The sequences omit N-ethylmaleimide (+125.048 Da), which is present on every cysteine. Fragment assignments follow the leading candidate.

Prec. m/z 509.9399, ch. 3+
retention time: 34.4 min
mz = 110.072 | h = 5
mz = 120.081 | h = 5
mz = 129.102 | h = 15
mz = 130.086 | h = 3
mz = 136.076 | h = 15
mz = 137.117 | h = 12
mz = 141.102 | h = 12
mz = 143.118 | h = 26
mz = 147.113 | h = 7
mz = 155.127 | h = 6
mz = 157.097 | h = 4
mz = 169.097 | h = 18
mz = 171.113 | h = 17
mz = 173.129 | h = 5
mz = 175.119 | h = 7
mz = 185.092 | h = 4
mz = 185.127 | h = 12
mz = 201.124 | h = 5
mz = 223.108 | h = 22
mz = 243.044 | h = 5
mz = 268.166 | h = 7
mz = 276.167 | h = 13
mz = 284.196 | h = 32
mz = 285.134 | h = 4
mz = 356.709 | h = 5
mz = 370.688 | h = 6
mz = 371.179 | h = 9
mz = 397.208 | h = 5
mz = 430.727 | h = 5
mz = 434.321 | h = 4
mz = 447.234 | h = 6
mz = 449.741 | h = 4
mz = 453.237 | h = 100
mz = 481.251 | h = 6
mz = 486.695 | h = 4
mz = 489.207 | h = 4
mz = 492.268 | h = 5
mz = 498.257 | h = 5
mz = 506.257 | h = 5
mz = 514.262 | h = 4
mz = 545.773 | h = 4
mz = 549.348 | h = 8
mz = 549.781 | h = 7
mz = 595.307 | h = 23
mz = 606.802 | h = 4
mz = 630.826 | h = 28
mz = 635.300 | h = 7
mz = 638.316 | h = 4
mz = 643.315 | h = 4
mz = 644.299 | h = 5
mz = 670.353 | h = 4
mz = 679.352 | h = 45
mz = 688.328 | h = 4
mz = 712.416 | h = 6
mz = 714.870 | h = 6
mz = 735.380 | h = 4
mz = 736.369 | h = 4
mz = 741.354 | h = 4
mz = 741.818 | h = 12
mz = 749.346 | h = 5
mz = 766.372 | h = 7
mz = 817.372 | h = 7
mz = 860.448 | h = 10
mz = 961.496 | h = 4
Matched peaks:
- a(2), 143.118
- b(2), 171.113
- y(1), 175.119
- b(3), 268.166
- y(2), 276.167
- internal PAVE, 397.208
- y(7) 2+, 430.727
- y(12) 3+, 453.237
- y(8) 2+, 481.251
- internal PAVET, 498.257
- y(4), 506.257
- y(9) 2+, 545.773
- y(10) 2+, 595.307
- y(11) 2+, 630.826
- y(5), 635.300
- y(12)-H2O 2+, 670.353
- y(12) 2+, 679.352
- y(13) 2+, 714.870
- y(7), 860.448
- y(8), 961.496
Putative peptide: VAPAVETPKETETR
Confidence: 99%
PTMs: none; Chemical formula: C65H110N18O24; Theoretical neutral mass: 1526.7940 Da; Precursor error: +2.5 ppm; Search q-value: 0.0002; From protein: RNA polymerase II-associated protein 3 (spag, Q86PC1); Organism: Drosophila melanogaster; Residues the ladder does not order: P8-K9, T11-E12

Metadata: The sample was sourced from Drosophila melanogaster. Sample conditions: strain: S2R+; material: cells; silac mix: Hakai knockdown (heavy) vs lacZ control knockdown (light), forward. Protease for the digest: trypsin. Setup: Q Exactive Plus, HCD.